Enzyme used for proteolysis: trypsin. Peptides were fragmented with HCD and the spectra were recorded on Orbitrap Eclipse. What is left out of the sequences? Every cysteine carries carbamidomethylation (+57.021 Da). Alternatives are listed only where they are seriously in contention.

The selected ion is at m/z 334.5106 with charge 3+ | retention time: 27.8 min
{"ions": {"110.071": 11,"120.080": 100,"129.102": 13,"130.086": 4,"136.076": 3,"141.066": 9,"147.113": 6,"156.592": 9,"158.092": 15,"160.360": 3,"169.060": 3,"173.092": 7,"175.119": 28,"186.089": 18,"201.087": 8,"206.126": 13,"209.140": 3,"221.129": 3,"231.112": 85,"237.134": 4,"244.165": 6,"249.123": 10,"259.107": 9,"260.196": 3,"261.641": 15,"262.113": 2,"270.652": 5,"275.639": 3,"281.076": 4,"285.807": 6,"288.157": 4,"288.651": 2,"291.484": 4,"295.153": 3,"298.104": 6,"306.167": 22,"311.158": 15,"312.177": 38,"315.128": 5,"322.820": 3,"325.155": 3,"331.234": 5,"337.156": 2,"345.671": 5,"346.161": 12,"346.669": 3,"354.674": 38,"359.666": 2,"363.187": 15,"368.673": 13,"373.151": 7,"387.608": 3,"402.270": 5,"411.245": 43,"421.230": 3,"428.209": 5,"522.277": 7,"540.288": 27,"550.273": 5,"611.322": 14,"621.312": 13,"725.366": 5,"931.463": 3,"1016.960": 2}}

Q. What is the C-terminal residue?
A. R, that is, arginine.

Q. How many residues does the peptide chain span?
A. Peptide length = 8 residues.

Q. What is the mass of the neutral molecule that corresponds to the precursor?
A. From (m/z − 1.00728) × 3 we get 1000.510 Da.

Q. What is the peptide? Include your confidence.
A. {"IYGQIDHR": "firm, 98%"}

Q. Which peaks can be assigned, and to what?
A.
mz,ion
110.07,imm H
136.08,imm Y
156.59,y2++
158.09,y1-NH3+
175.12,y1+
261.64,y4-H2O++
295.15,y2-NH3+
312.18,y2+
354.67,y6-NH3++
363.19,y6++
522.28,y4-H2O+
540.29,y4+
725.37,y6+

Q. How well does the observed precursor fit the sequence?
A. Using the theoretical m/z of 334.5103, one obtains an error of +0.9 ppm.

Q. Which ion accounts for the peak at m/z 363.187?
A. mz=363.187; ion=y6++; description=the last 6 residues (GQIDHR), charge 2+

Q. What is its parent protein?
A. Uncharacterized protein (I79_000594, G3GSI0), residues 71 to 78.